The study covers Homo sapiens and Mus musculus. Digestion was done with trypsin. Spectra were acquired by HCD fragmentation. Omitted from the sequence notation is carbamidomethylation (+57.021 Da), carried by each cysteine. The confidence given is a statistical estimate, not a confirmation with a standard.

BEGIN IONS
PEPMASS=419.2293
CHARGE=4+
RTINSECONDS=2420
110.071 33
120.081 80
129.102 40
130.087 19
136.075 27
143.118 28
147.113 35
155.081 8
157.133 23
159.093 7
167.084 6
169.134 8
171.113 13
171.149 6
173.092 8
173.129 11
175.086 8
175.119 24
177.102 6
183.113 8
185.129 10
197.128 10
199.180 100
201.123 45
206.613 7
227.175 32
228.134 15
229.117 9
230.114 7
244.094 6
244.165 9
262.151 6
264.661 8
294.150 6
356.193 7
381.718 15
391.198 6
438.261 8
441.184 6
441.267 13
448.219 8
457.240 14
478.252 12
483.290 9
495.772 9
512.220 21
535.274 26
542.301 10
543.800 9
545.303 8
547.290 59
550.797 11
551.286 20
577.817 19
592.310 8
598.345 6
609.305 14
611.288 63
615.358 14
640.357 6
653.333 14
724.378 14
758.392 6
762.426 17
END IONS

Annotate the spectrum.
120.081 -> F immonium; 129.102 -> y1-H2O; 130.087 -> y1-NH3; 147.113 -> y1; 228.134 -> b2; 356.193 -> b3; 381.718 -> y7++; 438.261 -> y8++; 457.240 -> b4; 495.772 -> y9++; 550.797 -> y10-H2O++; 551.286 -> y10-NH3++; 615.358 -> y6; 762.426 -> y7

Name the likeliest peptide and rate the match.
* VQQTVQDLFGRAPSK: 99%

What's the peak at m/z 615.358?
The annotation at m/z 615.358 is y6, which stands for the last 6 residues (GRAPSK), charge 1+.